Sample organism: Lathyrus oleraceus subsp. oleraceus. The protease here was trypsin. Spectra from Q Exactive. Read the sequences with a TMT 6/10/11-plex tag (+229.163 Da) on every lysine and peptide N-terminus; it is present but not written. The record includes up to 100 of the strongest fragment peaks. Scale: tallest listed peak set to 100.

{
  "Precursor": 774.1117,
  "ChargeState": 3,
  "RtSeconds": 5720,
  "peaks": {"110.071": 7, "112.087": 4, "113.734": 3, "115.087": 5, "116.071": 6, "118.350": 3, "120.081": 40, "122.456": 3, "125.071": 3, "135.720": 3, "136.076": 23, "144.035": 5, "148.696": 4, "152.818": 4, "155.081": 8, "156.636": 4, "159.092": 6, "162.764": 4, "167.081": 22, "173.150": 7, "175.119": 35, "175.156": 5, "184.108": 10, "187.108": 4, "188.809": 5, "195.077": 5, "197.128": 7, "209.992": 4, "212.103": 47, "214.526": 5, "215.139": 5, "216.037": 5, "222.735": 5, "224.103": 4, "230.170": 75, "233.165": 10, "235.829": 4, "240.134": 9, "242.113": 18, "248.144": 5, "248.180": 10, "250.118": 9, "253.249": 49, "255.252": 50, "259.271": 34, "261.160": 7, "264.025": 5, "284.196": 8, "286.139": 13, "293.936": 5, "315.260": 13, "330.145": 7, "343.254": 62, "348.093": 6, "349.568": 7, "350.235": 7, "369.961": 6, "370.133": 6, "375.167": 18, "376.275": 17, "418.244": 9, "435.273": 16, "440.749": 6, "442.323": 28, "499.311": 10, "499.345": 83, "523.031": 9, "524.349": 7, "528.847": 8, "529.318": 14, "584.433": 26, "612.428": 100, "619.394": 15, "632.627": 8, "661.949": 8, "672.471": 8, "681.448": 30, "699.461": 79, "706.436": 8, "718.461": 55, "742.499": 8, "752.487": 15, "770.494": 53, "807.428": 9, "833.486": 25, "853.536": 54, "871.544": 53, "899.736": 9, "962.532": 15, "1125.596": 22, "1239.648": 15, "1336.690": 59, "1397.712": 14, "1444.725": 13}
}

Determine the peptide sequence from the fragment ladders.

For the precursor at m/z 774.1117 in charge state 3+, the neutral mass is 2319.313 Da.

Stepping through the y ions from the C-terminus, beginning from water plus a proton (19.018):
y1 175.119: +156.101 = R
y3 435.273: +260.154 = a gap that may be F + L/I (this step gives no order)
y5 619.394: +184.121 = a gap that may be A + L/I (this step gives no order)
y6 718.461: +99.067 = V
y7 833.486: +115.025 = D
y8 962.532: +129.046 = E
y9 1125.596: +163.064 = Y
y10 1239.648: +114.052 = N
y11 1336.690: +97.042 = P
From the last y ion to the intact peptide (MH+): 983.63 = an unresolved gap

b ladder from the N-terminus, baseline proton = 1.007:
b1 343.254: +342.247 = L/I with the terminal +229.16
b2 442.323: +99.069 = V
b3 499.345: +57.022 = G
b4 612.428: +113.083 = L/I
b5 699.461: +87.033 = S
b6 770.494: +71.033 = A
b7 871.544: +101.050 = T

Between the cleavages of b 871.544 and y 1336.690, by the precursor mass: 113.09 = L/I

Sequence with mass gaps: LVGLSATLPNYEDV(184.121 Da)(260.154 Da)R. Any L could be I.

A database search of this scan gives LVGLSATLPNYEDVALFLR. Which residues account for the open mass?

184.121 = AL (calculated 184.121)
260.154 = FL (calculated 260.152)
Total: 2319.304 Da calculated, 2319.313 Da from the precursor.

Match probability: 99%
What each peak is: [(175.119, "y1"), (435.273, "y3"), (619.394, "y5"), (718.461, "y6"), (833.486, "y7"), (962.532, "y8"), (1125.596, "y9"), (1239.648, "y10"), (1336.690, "y11"), (343.254, "b1"), (442.323, "b2"), (499.345, "b3"), (612.428, "b4"), (699.461, "b5"), (770.494, "b6"), (871.544, "b7"), (418.244, "y3-NH3"), (681.448, "b5-H2O"), (752.487, "b6-H2O"), (853.536, "b7-H2O"), (315.260, "a1"), (584.433, "a4"), (742.499, "a6"), (184.108, "PN-CO internal"), (197.128, "TL-H2O internal"), (212.103, "PN internal"), (215.139, "TL internal"), (233.165, "LF-CO internal"), (261.160, "LF internal"), (284.196, "VAL internal"), (286.139, "DVA internal"), (375.167, "PNY internal"), (112.087, "imm. R-NH3"), (120.081, "imm. F"), (136.076, "imm. Y"), (230.170, "tag ion")]